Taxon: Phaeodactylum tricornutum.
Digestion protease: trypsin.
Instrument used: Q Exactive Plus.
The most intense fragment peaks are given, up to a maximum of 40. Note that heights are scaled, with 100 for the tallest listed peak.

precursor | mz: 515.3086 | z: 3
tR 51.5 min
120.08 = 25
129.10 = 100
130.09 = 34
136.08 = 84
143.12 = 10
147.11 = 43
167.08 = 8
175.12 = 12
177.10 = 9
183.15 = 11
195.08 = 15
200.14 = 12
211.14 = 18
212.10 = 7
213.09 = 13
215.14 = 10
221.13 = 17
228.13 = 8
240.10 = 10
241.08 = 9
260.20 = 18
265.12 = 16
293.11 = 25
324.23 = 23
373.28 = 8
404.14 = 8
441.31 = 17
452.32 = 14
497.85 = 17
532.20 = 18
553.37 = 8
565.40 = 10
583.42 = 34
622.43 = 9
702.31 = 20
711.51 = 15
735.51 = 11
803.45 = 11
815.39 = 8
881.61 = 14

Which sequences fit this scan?
QEYEIGIKPLLIK (almost certain)

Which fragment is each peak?
ion	m/z
y(1)-H2O	129.10
y(1)-NH3	130.09
imm Y	136.08
y(1)	147.11
int. PL-CO	183.15
int. PL	211.14
b(2)-H2O	240.10
b(2)-NH3	241.08
y(2)	260.20
int. EY-CO	265.12
int. EY	293.11
int. PLL	324.23
y(3)	373.28
b(3)-NH3	404.14
y(8)²⁺	441.31
int. IKPL	452.32
y(9)²⁺	497.85
b(4)-H2O	532.20
y(10)-H2O²⁺	553.37
y(5)	583.42
b(6)-H2O	702.31
y(6)	711.51
b(7)-H2O	815.39
y(8)	881.61

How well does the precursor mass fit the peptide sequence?
The mass error is +1.2 ppm, as the calculated m/z is 515.3080.

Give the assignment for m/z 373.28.
What appears at m/z 373.28 is y(3), namely the last 3 residues (LIK), charge 1+.

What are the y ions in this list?
y1, y2, y3, y5, y6, y8 and y9.

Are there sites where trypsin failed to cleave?
There are none.